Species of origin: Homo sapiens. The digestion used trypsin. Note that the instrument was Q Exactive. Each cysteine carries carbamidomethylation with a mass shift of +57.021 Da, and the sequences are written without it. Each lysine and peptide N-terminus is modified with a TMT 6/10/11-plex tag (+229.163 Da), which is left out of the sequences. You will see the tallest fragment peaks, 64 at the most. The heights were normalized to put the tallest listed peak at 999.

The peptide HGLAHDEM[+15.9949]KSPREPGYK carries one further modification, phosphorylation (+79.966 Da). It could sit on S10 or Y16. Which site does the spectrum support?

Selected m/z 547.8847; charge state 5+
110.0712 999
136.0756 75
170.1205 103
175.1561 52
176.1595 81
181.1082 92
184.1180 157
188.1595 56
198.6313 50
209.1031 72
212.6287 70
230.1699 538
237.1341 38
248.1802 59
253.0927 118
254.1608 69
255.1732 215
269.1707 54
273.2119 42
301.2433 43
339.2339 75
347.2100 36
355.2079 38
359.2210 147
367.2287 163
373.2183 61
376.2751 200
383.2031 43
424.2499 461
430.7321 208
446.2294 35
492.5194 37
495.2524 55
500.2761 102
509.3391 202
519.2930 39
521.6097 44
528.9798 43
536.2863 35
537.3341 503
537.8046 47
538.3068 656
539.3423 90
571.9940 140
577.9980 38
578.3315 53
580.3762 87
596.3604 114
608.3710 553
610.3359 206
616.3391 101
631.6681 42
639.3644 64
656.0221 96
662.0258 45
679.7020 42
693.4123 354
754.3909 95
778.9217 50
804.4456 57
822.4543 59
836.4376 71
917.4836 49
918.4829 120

It is on S10, making the peptide HGLAHDEM[+15.9949]KS[+79.9663]PREPGYK. S10, not Y16, is consistent with y(7)++ at 538.3068, y(3) at 596.3604 and y(4) at 693.4123.

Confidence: 99%
Peak assignments: 110.0712 [Imm-H]; 538.3068 [y(7)++]; 608.3710 [b(4)]; 230.1699 [tag ion]; 537.3341 [b(3)]; 424.2499 [b(2)]; 693.4123 [y(4)]; 430.7321 [b(6)++]; 509.3391 [a(3)]; 376.2751 [y(1)]; 367.2287 [b(1)]; 184.1180 [b(1)++]; 253.0927 [HD internal]; 596.3604 [y(3)]; 181.1082 [AH-CO internal]; 539.3423 [y(2)]; 580.3762 [a(4)]; 136.0756 [Imm-Y]; 339.2339 [a(1)]; 209.1031 [AH internal]; 212.6287 [b(2)++]; 254.1608 [PR internal]; 373.2183 [b(5)++]; 822.4543 [y(5)]; 804.4456 [y(5)-H2O]; 495.2524 [b(7)++]; 269.1707 [b(3)++]; 383.2031 [PRE internal]; 347.2100 [y(4)++]